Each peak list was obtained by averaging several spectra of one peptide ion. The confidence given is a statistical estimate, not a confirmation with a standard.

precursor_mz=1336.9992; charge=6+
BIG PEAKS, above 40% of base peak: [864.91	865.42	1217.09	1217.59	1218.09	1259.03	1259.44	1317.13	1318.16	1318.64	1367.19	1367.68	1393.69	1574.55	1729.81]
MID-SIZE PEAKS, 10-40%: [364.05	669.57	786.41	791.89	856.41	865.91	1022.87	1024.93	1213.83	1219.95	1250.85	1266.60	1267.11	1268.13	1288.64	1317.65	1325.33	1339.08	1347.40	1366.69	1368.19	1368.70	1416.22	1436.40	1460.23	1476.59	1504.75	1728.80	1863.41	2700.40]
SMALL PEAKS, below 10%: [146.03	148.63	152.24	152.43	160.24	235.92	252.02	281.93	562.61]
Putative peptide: STSGGTAALGC[Carbamidomethyl]LVKDYFPEPVTVSWNSGALTSGVHTFPAVLQ[Deamidated]SSGLYSLSSVVTVPSSSLGTQTYIC[Carbamidomethyl]NVNHKPSNTK (confidence 0.15) or STSGGTAALGC[Carbamidomethyl]LVKDYFPEPVTVSWN[Deamidated]SGALTSGVHTFPAVLQSSGLYSLSSVVTVPSSSLGTQTYIC[Carbamidomethyl]NVNHKPSNTK (confidence 0.15) or STSGGTAALGC[Carbamidomethyl]LVKDYFPEPVTVSWNSGALTSGVHTFPAVLQSSGLYSLSSVVTVPSSSLGTQ[Deamidated]TYIC[Carbamidomethyl]NVNHKPSNTK (confidence 0.15) or STSGGTAALGC[Carbamidomethyl]LVKDYFPEPVTVSWNSGALTSGVHTFPAVLQSSGLYSLSSVVTVPSSSLGTQTYIC[Carbamidomethyl]N[Deamidated]VNHKPSNTK (confidence 0.05) or other (confidence 0.50)
The peaks do not settle the modification site.
Marked peaks (best match):
  1574.55 y13
  1217.59 y22++
  1266.60 y23++
  1317.13 y24++
  1366.69 y25++
  1416.22 y26++
  1460.23 y27++
  281.93 b7++
  1728.80 b17
  864.91 b17++
  1219.95 b24++
  1729.81 b51+++
  1393.69 y12-H2O
  786.41 b10-NH3

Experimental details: Precursor fragmentation: HCD. Low-resolution MS/MS; allow 0.5 m/z on fragment masses.